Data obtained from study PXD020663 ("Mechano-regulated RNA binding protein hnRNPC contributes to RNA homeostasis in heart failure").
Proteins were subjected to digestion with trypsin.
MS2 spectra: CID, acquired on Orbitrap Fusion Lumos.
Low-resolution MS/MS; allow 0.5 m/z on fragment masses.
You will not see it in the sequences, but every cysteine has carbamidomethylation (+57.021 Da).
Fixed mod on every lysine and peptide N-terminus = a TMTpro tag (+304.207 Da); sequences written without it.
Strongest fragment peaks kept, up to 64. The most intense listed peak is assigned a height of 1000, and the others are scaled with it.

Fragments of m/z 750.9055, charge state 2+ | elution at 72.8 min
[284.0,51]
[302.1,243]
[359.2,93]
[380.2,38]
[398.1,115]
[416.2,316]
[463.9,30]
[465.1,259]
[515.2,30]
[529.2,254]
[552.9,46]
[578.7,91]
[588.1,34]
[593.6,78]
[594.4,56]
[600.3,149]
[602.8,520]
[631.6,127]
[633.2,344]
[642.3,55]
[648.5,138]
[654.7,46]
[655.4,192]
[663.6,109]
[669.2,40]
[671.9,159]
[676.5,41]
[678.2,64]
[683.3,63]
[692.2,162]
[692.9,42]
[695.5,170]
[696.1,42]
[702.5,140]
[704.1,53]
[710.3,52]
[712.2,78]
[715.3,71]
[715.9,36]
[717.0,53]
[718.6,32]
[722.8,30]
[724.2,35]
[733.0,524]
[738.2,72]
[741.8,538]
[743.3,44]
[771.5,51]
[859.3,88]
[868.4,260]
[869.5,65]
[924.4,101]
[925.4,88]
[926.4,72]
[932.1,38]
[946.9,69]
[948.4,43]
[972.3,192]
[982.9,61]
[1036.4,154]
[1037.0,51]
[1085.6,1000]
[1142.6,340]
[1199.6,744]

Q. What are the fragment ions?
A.
302.1	y3
359.2	y4
416.2	y5
529.2	y6
642.3	y7
868.4	y9
1036.4	y11
465.1	b1
633.2	b3
859.3	b5
972.3	b6
1085.6	b7
1142.6	b8
1199.6	b9
284.0	y3-H2O
398.1	y5-H2O
741.8	prec-H2O++
869.5	y9 isotope

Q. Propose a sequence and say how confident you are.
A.
* CPAPELLGGPSV, 99%